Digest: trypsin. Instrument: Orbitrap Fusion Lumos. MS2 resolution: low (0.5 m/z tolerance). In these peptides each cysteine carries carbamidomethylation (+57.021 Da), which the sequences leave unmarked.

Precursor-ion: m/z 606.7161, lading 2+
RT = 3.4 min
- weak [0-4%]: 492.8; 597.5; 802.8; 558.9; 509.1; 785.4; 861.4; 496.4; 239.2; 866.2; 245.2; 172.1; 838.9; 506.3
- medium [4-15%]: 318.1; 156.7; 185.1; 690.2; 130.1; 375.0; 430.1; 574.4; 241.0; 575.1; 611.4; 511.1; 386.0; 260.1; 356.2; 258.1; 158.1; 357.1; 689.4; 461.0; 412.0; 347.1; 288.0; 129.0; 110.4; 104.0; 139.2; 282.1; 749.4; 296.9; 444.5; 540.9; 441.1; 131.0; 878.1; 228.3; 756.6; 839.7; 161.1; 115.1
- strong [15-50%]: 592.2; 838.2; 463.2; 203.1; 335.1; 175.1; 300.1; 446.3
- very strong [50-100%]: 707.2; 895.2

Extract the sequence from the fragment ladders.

Precursor (2+) at m/z 606.7161: neutral mass 1211.418 Da.

Stepping through the y ions from the C-terminus, beginning from water plus a proton (19.018):
y2 335.1: +316.1 = a gap consistent with C(+57.02) + R
y3 463.2: +128.1 = K/Q
y4 592.2: +129.0 = E
y5 707.2: +115.0 = D
y6 838.2: +131.0 = M
y7 895.2: +57.0 = G
From the last y ion to the intact peptide (MH+): 317.2 = a gap consistent with M + W

From a start of one proton (1.007), the b ions read from the N-terminal end:
b2 203.1: +202.1 = a gap consistent with A + M, or D + S, or T + T
b3 318.1: +115.0 = D
b4 375.0: +56.9 = G
b5 506.3: +131.3 = M

These singly charged ions give only part of the sequence: [202.1 Da]DGMDE(K/Q)[316.1 Da].

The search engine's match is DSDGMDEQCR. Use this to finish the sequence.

- DS: calculated 202.059, observed 202.1
- C[Carbamidomethyl]R: calculated 316.132, observed 316.1
The whole peptide comes to 1211.418 Da, against 1211.418 measured.

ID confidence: 0.99
Matched peaks: y2 = 335.1, y3 = 463.2, y4 = 592.2, y5 = 707.2, y6 = 838.2, y7 = 895.2, b2 = 203.1, b3 = 318.1, b4 = 375.0, b5 = 506.3, y1-17 = 158.1, y3-17 = 446.3, y5-17 = 690.2, b2-18 = 185.1, b3-18 = 300.1, a4 = 347.1, y1 or a2 = 175.1, imm M = 104.0